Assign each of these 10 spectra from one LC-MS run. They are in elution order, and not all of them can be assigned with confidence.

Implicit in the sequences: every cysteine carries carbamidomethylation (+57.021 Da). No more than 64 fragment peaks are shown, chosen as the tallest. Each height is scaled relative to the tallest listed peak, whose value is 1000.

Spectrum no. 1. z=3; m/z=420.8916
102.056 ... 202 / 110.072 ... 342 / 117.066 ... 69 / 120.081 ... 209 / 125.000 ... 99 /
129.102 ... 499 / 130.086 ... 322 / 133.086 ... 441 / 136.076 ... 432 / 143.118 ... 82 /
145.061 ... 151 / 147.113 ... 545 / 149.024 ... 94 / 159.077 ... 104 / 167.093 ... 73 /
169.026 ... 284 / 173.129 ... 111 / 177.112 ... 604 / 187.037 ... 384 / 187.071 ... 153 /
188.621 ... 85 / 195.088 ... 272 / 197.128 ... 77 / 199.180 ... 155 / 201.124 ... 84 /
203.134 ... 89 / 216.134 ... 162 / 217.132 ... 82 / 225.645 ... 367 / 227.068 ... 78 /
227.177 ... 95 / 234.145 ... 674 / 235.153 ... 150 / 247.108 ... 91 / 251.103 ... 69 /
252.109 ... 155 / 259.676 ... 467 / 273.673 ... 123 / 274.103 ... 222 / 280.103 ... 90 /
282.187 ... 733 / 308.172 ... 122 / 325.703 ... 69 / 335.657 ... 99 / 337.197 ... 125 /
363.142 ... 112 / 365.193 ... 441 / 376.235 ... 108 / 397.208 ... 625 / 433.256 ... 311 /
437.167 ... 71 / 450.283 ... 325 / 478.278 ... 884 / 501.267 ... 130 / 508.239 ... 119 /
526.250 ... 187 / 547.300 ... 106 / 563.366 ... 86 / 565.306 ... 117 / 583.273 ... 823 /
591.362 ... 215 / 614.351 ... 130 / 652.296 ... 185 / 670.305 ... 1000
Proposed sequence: LGHGLLSGEYSK
Confidence in the match: 85%
Also possible: LGHGLLSGQ(deam)YSK, probability 5%
Modified residues: none
Mass error: +1.6 ppm
Share of listed intensity explained: 65%
Backbone bonds with an ion: 9 of 11
Observed mass: 1259.653 Da
Order taken from the database: L1-H3
Peak assignments, assuming the first:
147.113  y1
234.145  y2
397.208  y3
526.250  y4
583.273  y5
670.305  y6
335.657  y6²⁺
308.172  b3
365.193  b4
478.278  b5
591.362  b6
129.102  y1-H2O
130.086  y1-NH3
216.134  y2-H2O
508.239  y4-H2O
652.296  y6-H2O
143.118  a2
337.197  a4
450.283  a5
563.366  a6
117.066  int SG-CO
145.061  int SG
159.077  int GE-CO
167.093  int GH-CO
173.129  int LS-CO
187.071  int GE
195.088  int GH
199.180  int LL-CO
201.124  int LS
227.177  int LL
251.103  int YS
252.109  int GHG
274.103  int SGE
437.167  int SGEY
102.056  imm E
110.072  imm H
136.076  imm Y

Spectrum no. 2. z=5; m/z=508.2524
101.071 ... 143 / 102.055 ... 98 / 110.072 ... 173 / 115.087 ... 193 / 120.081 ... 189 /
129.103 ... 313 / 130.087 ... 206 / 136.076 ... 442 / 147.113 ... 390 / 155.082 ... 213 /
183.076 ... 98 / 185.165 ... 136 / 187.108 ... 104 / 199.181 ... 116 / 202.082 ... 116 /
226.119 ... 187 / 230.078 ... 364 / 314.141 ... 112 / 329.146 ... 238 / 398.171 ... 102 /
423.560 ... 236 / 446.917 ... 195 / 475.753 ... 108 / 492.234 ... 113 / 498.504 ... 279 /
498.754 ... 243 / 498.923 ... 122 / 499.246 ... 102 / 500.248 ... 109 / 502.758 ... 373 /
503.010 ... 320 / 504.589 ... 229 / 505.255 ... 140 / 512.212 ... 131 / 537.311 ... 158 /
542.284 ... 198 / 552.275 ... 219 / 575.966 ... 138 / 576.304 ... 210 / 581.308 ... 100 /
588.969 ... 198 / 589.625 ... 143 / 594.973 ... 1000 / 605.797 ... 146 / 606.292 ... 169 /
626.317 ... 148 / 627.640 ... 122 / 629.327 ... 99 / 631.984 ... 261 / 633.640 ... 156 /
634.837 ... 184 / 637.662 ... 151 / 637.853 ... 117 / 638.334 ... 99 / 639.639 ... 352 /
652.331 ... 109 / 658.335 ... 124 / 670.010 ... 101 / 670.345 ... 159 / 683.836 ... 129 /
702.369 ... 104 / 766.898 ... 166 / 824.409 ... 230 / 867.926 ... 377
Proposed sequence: NDVSNPQGTLQDGTSRFTCRRK
Confidence in the match: 90%
Modified residues: only the fixed ones
Mass error: +2.2 ppm
Share of listed intensity explained: 41%
Backbone bonds with an ion: 10 of 21
Observed mass: 2536.226 Da
Order taken from the database: N1-D2, S4-N5, Q11-D12, G13-R21
Peak assignments:
147.113  y1
634.837  y10²⁺
423.560  y10³⁺
504.589  y12³⁺
542.284  y13³⁺
575.966  y14³⁺
594.973  y15³⁺
637.662  y16³⁺
670.010  y17³⁺
230.078  b2
329.146  b3
129.103  y1-H2O
130.087  y1-NH3
626.317  y10-NH3²⁺
683.836  y11-NH3²⁺
398.171  b4-H2O
512.212  b5-H2O
202.082  a2
101.071  imm Q
120.081  imm F
576.304  y14³⁺ M+1
670.345  y17³⁺ M+1

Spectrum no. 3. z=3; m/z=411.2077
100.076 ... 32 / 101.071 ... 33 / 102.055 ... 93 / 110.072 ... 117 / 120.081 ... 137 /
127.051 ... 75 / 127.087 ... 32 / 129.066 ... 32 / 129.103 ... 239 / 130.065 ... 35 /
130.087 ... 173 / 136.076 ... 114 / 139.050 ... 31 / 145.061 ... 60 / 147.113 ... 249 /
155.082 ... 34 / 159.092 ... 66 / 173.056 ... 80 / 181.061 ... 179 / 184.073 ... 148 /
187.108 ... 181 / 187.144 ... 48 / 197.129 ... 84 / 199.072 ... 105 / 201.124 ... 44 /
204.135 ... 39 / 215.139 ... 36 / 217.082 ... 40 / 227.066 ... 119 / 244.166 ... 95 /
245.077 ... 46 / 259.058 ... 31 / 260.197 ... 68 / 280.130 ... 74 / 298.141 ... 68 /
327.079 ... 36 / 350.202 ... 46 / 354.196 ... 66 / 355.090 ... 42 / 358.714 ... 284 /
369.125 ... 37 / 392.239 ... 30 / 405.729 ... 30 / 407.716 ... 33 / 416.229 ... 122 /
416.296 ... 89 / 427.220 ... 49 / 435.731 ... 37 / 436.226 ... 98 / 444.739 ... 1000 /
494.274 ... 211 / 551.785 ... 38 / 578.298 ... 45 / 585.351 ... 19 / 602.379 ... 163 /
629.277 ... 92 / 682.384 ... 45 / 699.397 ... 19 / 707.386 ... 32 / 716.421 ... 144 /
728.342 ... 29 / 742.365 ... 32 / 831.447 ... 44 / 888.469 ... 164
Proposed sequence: EDVGDNWRIK
Confidence in the match: 99%
Modified residues: none
Mass error: +1.6 ppm
Share of listed intensity explained: 61%
Backbone bonds with an ion: 9 of 9
Observed mass: 1230.601 Da
Order taken from the database: none
Peak assignments:
147.113  y1
260.197  y2
416.296  y3
602.379  y4
716.421  y5
358.714  y5²⁺
831.447  y6
416.229  y6²⁺
888.469  y7
444.739  y7²⁺
494.274  y8²⁺
551.785  y9²⁺
245.077  b2
129.103  y1-H2O
130.087  y1-NH3
585.351  y4-NH3
699.397  y5-NH3
350.202  y5-NH3²⁺
407.716  y6-NH3²⁺
435.731  y7-H2O²⁺
436.226  y7-NH3²⁺
227.066  b2-H2O
102.055  a1
217.082  a2
145.061  int GD-CO
173.056  int GD
159.092  imm W

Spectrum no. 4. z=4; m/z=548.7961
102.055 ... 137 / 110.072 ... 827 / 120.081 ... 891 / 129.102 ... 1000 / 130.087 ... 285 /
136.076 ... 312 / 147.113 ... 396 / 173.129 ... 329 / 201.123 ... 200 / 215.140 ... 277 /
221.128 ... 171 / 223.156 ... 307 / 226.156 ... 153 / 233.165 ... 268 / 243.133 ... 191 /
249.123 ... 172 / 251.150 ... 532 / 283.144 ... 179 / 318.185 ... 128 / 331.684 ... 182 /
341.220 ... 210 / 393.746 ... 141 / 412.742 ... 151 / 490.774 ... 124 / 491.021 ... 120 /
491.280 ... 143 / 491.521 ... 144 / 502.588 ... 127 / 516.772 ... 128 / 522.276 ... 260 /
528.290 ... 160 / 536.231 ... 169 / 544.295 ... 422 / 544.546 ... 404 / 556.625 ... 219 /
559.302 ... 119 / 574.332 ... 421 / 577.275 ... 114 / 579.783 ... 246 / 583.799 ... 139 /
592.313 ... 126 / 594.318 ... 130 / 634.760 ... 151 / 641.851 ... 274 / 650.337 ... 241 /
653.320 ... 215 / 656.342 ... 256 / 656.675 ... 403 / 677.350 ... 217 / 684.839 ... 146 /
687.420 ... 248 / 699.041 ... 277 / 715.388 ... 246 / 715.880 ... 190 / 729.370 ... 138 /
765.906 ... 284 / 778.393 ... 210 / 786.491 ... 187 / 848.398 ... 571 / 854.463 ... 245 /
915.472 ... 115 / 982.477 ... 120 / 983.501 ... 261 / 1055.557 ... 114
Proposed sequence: PKN(deam)AIHTFVQSGSHLAAREK
Confidence in the match: 98%
Modified residues: deamidation on N3
Mass error: +2.5 ppm
Share of listed intensity explained: 58%
Backbone bonds with an ion: 13 of 19
Observed mass: 2191.155 Da
Order taken from the database: N3-A4, S11-S13, A16-E19
Peak assignments:
147.113  y1
574.332  y5
687.420  y6
412.742  y7²⁺
1055.557  y10
528.290  y10²⁺
592.313  y11²⁺
641.851  y12²⁺
715.388  y13²⁺
765.906  y14²⁺
556.625  y15³⁺
594.318  y16³⁺
656.342  y18³⁺
699.041  y19³⁺
226.156  b2
331.684  b6²⁺
502.588  b14³⁺
129.102  y1-H2O
130.087  y1-NH3
583.799  y11-NH3²⁺
544.295  p-H2O⁴⁺
544.546  p-NH3⁴⁺
221.128  int TF-CO
223.156  int IH-CO
249.123  int TF
251.150  int IH
102.055  imm E
110.072  imm H
120.081  imm F
656.675  y18³⁺ M+1

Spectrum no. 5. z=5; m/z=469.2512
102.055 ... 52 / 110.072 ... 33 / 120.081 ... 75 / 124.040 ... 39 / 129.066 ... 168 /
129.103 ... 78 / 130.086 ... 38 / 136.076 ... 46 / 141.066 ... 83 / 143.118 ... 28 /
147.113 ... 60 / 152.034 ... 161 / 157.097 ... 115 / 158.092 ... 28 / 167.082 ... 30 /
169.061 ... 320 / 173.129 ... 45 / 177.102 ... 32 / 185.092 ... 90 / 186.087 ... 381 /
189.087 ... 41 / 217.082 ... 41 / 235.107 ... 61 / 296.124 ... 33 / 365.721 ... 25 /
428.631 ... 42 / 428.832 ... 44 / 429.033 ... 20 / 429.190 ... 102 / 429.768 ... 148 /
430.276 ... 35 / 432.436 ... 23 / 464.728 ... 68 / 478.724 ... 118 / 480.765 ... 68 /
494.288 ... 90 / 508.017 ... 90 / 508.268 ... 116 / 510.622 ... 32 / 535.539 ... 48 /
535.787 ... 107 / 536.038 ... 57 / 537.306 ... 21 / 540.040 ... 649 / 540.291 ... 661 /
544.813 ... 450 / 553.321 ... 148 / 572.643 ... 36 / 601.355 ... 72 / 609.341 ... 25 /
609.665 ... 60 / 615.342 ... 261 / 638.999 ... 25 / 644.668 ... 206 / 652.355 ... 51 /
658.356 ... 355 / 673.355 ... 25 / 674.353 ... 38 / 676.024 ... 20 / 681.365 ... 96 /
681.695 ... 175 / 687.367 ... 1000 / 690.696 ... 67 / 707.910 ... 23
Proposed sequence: GQPSEGESRNVLTESARIARGK
Confidence in the match: 99%
Modified residues: none
Mass error: +4.2 ppm
Share of listed intensity explained: 49%
Backbone bonds with an ion: 11 of 21
Observed mass: 2341.220 Da
Order taken from the database: G1-Q2, G6-E7, S8-R9, N10-V11, S15-G21
Peak assignments:
147.113  y1
429.768  y8²⁺
494.288  y9²⁺
544.813  y10²⁺
601.355  y11²⁺
707.910  y13²⁺
553.321  y15³⁺
615.342  y17³⁺
658.356  y18³⁺
687.367  y19³⁺
186.087  b2
129.103  y1-H2O
130.086  y1-NH3
169.061  b2-NH3
158.092  a2
157.097  int PS-CO
167.082  int PS-H2O
185.092  int PS
189.087  int SE-CO
217.082  int SE
102.055  imm E

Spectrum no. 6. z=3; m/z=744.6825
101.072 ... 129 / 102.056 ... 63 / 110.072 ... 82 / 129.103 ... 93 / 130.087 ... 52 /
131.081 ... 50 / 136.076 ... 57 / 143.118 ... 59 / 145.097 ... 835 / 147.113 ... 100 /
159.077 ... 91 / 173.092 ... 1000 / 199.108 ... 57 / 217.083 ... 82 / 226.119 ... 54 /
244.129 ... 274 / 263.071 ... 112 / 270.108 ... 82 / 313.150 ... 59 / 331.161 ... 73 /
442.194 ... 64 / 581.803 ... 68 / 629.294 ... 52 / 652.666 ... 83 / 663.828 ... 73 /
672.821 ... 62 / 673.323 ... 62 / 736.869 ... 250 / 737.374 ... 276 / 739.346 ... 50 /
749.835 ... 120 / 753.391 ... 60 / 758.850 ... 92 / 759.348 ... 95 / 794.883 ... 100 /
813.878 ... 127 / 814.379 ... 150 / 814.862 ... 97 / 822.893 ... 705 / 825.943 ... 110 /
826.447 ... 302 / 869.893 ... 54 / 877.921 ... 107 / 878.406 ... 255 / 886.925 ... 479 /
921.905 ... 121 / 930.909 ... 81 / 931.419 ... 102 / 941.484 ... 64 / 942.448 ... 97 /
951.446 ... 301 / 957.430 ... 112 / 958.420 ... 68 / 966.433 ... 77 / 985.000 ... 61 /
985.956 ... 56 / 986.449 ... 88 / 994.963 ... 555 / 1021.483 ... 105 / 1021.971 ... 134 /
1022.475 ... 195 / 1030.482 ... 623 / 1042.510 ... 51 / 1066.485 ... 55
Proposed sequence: TAASEQGDFYITGDRARMDK
Confidence in the match: 90%
Modified residues: none
Mass error: -0.9 ppm
Share of listed intensity explained: 73%
Backbone bonds with an ion: 9 of 19
Observed mass: 2231.026 Da
Order taken from the database: T1-A2, G7-D8, F9-Y10, I11-M18
Peak assignments:
147.113  y1
581.803  y10²⁺
736.869  y12²⁺
822.893  y14²⁺
886.925  y15²⁺
951.446  y16²⁺
994.963  y17²⁺
1030.482  y18²⁺
173.092  b2
244.129  b3
331.161  b4
985.956  b18²⁺
129.103  y1-H2O
130.087  y1-NH3
814.379  y14-NH3²⁺
877.921  y15-H2O²⁺
878.406  y15-NH3²⁺
942.448  y16-H2O²⁺
986.449  y17-NH3²⁺
1021.483  y18-H2O²⁺
1021.971  y18-NH3²⁺
226.119  b3-H2O
313.150  b4-H2O
442.194  b5-H2O
145.097  a2
131.081  int AS-CO
159.077  int AS
217.083  int SE
101.072  imm Q
102.056  imm E
136.076  imm Y
737.374  y12²⁺ M+1
1022.475  y18-NH3²⁺ M+1

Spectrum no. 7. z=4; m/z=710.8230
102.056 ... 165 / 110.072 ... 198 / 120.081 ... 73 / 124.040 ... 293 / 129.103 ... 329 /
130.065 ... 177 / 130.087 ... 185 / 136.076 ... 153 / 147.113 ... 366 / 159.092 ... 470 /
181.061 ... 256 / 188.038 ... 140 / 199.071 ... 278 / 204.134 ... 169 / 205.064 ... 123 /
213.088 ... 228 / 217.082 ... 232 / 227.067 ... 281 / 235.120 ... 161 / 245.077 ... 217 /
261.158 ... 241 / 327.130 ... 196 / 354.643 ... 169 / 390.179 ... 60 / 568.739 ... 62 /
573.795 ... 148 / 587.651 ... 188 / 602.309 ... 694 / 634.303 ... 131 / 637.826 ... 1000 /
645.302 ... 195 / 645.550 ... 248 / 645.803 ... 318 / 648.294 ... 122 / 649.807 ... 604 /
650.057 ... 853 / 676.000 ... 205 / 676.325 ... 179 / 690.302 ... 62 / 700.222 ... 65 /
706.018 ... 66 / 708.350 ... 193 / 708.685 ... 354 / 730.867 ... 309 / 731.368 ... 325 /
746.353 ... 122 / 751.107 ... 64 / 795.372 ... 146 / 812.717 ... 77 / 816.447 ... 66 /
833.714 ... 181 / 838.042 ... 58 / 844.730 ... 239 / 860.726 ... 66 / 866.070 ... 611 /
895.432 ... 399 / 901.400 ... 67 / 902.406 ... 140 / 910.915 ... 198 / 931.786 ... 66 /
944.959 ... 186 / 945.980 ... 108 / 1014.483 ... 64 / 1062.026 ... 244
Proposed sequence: EDPDNM(ox)PHVGGNTWAGGTGGRDTAGLGGK
Confidence in the match: 99%
Modified residues: oxidation on M6
Mass error: +1.7 ppm
Share of listed intensity explained: 68%
Backbone bonds with an ion: 14 of 28
Observed mass: 2839.263 Da
Order taken from the database: E1-D2, N5-M6, G10-T13, G17-L26
Peak assignments:
147.113  y1
204.134  y2
261.158  y3
573.795  y13²⁺
602.309  y14²⁺
637.826  y15²⁺
730.867  y16²⁺
895.432  y20²⁺
944.959  y21²⁺
676.000  y22³⁺
1062.026  y23²⁺
708.350  y23³⁺
795.372  y25³⁺
833.714  y26³⁺
866.070  y27³⁺
649.807  y27⁴⁺
245.077  b2
129.103  y1-H2O
130.087  y1-NH3
227.067  b2-H2O
700.222  b6-H2O
102.056  a1
217.082  a2
213.088  int DP
235.120  int PH
327.130  int PDN
110.072  imm H
159.092  imm W
650.057  y27⁴⁺ M+1
708.685  y23³⁺ M+1
731.368  y16²⁺ M+1

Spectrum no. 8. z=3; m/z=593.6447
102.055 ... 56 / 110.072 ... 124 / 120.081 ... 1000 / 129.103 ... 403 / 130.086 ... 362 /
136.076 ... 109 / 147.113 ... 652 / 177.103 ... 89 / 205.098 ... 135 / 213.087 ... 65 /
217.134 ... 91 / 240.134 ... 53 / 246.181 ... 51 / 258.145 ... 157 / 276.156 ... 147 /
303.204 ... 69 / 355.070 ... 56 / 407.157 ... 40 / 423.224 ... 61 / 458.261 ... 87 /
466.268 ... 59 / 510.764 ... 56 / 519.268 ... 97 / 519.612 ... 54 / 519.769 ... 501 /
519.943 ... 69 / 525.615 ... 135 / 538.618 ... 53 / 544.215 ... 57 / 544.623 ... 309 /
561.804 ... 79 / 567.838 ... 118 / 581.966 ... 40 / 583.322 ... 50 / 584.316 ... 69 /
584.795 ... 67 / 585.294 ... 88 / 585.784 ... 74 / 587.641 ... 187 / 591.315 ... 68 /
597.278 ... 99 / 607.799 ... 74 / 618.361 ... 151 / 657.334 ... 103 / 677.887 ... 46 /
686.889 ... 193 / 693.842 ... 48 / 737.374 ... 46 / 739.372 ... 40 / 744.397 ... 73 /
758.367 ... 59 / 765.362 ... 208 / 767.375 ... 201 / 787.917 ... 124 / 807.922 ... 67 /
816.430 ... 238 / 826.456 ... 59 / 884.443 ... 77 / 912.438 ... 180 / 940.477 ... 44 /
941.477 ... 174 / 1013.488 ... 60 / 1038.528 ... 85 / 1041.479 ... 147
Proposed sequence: FGSDHTGVGRSIVYGVK
Confidence in the match: 99%
Modified residues: none
Mass error: +0.6 ppm
Share of listed intensity explained: 63%
Backbone bonds with an ion: 11 of 16
Observed mass: 1777.912 Da
Order taken from the database: G7-I12
Peak assignments:
147.113  y1
246.181  y2
303.204  y3
466.268  y4
567.838  y11²⁺
618.361  y12²⁺
686.889  y13²⁺
744.397  y14²⁺
787.917  y15²⁺
525.615  y15³⁺
816.430  y16²⁺
544.623  y16³⁺
205.098  b2
407.157  b4
544.215  b5
607.799  b12²⁺
657.334  b13²⁺
767.375  b15²⁺
129.103  y1-H2O
130.086  y1-NH3
677.887  y13-H2O²⁺
807.922  y16-NH3²⁺
758.367  b15-H2O²⁺
177.103  a2
587.641  p-H2O³⁺
240.134  int TGV-H2O
258.145  int TGV
110.072  imm H
120.081  imm F
136.076  imm Y

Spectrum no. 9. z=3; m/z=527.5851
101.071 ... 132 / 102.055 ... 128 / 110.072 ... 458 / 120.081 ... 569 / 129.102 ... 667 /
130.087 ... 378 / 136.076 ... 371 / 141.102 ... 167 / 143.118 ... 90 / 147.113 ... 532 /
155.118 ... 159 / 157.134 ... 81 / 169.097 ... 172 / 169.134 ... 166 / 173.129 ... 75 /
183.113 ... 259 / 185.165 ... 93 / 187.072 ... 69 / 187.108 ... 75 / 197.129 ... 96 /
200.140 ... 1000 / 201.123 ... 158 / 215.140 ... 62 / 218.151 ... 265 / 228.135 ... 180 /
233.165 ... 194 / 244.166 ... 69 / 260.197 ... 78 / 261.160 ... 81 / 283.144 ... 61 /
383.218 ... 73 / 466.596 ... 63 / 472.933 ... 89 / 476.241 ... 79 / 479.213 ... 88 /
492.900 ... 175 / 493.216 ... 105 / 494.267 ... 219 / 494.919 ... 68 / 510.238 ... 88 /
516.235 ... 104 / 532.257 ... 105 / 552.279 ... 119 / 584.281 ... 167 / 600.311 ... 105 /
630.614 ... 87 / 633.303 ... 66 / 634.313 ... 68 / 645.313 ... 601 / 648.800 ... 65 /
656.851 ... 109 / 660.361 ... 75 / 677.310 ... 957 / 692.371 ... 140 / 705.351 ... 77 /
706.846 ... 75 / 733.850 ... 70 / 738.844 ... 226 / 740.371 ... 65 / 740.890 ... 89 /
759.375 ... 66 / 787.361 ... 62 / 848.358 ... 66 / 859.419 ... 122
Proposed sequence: NLGESEIRDAM(ox)MAK
Confidence in the match: 55%
Also possible: NLGESEIRDAMM(ox)AK, probability 45%
Observed mass: 1579.733 Da
Peak assignments, assuming the first:
147.113  y1
218.151  y2
476.241  y8²⁺
584.281  y10²⁺
648.800  y11²⁺
677.310  y12²⁺
733.850  y13²⁺
228.135  b2
129.102  y1-H2O
130.087  y1-NH3
201.123  y2-NH3
552.279  y10-CH4SO²⁺
645.313  y12-CH4SO²⁺
200.140  a2
102.055  imm E

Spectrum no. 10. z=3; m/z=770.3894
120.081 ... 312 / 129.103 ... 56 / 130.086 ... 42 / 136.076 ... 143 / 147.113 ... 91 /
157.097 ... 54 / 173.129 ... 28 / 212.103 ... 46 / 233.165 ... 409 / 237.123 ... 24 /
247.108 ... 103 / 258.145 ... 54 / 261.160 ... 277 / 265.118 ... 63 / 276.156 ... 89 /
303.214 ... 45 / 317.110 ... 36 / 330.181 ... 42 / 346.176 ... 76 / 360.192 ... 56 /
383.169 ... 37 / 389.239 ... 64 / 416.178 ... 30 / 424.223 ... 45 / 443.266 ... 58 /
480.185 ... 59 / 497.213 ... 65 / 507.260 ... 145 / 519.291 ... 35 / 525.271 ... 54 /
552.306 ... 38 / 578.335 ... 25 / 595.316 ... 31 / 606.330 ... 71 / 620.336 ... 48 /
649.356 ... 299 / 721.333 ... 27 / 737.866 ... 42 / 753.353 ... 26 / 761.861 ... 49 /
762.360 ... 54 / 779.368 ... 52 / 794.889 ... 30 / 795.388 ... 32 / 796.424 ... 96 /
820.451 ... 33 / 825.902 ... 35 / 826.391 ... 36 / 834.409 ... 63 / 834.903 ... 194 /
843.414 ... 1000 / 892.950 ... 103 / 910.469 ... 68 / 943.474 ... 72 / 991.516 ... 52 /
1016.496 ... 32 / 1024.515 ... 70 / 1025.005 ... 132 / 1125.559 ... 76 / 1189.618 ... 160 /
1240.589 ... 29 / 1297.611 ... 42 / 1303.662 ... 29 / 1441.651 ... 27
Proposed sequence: FLYTVPNGNNPTGNSLTSERK
Confidence in the match: 99%
Modified residues: none
Mass error: +0.7 ppm
Share of listed intensity explained: 71%
Backbone bonds with an ion: 14 of 20
Observed mass: 2308.146 Da
Order taken from the database: F1-L2, G8-N9, P11-T12, G13-N14, S15-L16, S18-E19
Peak assignments:
147.113  y1
303.214  y2
519.291  y4
620.336  y5
820.451  y7
991.516  y9
1189.618  y11
595.316  y11²⁺
1303.662  y12
737.866  y14²⁺
794.889  y15²⁺
843.414  y16²⁺
892.950  y17²⁺
943.474  y18²⁺
1025.005  y19²⁺
261.160  b2
424.223  b3
525.271  b4
129.103  y1-H2O
130.086  y1-NH3
834.409  y16-H2O²⁺
834.903  y16-NH3²⁺
1016.496  y19-NH3²⁺
507.260  b4-H2O
606.330  b5-H2O
233.165  a2
212.103  int PN
237.123  int YT-CO
247.108  int YT-H2O
265.118  int YT
383.169  int PNGN
497.213  int PNGNN
120.081  imm F
136.076  imm Y
795.388  y15²⁺ M+1

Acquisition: Organism: Homo sapiens. Recorded for this sample: method: Q Exactive, LC-MS/MS. Proteins were subjected to digestion with trypsin. Precursors were fragmented using HCD.